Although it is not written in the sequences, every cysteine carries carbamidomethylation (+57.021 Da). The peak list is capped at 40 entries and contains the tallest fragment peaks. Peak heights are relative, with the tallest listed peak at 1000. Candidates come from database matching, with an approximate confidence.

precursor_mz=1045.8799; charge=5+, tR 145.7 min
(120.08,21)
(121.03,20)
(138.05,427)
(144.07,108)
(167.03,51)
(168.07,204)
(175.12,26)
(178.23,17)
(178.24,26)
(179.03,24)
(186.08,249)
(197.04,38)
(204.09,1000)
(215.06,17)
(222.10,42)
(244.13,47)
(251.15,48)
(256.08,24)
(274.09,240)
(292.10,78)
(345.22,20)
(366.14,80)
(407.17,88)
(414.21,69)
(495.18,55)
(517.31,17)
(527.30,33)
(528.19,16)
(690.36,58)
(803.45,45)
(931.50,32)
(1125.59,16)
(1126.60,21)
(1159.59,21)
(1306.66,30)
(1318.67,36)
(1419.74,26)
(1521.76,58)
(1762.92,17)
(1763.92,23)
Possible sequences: no reliable match

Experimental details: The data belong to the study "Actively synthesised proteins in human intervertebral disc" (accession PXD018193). Taxonomy: Homo sapiens. Recorded for this sample: material: annulus fibrosus; treatment: ex vivo explant culture with heavy arginine and lysine in hypoxia (1% oxygen); time: 7 days; medium: arginine- and lysine-free alpha-MEM with 10% dialysed FBS, Arg6 and Lys4. The digestion used trypsin. Setup: Orbitrap Fusion Lumos, HCD.